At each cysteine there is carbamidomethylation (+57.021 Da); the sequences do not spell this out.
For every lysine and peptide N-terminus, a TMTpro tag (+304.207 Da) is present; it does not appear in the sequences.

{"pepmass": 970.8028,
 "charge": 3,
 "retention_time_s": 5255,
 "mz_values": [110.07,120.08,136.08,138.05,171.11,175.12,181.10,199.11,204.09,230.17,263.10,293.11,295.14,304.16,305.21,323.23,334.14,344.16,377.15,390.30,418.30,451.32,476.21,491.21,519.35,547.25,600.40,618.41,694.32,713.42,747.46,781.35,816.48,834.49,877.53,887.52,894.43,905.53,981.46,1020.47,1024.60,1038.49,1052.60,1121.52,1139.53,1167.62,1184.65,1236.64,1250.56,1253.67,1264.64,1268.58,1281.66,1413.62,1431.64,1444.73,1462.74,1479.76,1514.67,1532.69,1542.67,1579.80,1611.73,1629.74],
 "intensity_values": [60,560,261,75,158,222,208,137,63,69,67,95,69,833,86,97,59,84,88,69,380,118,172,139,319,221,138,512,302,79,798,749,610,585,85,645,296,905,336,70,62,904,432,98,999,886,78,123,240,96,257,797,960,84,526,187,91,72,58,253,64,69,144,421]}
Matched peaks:
  120.08 F immonium
  136.08 Y immonium
  171.11 internal PT-CO
  175.12 y1
  181.10 internal PT-H2O
  199.11 internal PT
  263.10 internal FD
  293.11 internal YE
  304.16 y2
  305.21 cleaved tag
  334.14 internal AFD
  377.15 internal FDN
  390.30 a1
  418.30 b1
  476.21 y4
  491.21 internal PTYE
  519.35 b2
  547.25 y5
  600.40 b3-H2O
  618.41 b3
  694.32 y6
  747.46 b4
  781.35 y7
  816.48 b5-H2O
  834.49 b5
  877.53 a6
  887.52 b6-H2O
  894.43 y8
  905.53 b6
  981.46 y9
  1020.47 y10-H2O
  1024.60 a7
  1038.49 y10
  1052.60 b7
  1121.52 y11-H2O
  1139.53 y11
  1167.62 b8
  1250.56 y12-H2O
  1253.67 a9
  1264.64 b9-NH3
  1268.58 y12
  1281.66 b9
  1413.62 y13-H2O
  1431.64 y13
  1462.74 b11-NH3
  1479.76 b11
  1514.67 y14-H2O
  1532.69 y14
  1611.73 y15-H2O
  1629.74 y15
Suggested sequence: ITVESAFDNPTYETGSLSFAGDER (confidence 0.99)
Mods: only the fixed ones; Chemical formula: C121[13C]7H193N29[15N]2O46; Bonds covered: 22 of 23; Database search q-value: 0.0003; Measured neutral mass: 2909.387 Da; Residues whose order the peaks leave open: G21-D22

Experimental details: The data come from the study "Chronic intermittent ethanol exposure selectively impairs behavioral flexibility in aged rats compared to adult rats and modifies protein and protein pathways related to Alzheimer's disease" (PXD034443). This sample is of Rattus norvegicus origin. Experimental condition: material: hippocampus; time: young adult (8 weeks old at start); tmt mix: ethanol gavage and water gavage rats; fraction: 18. The digestion used trypsin. These spectra were measured on Q Exactive HF.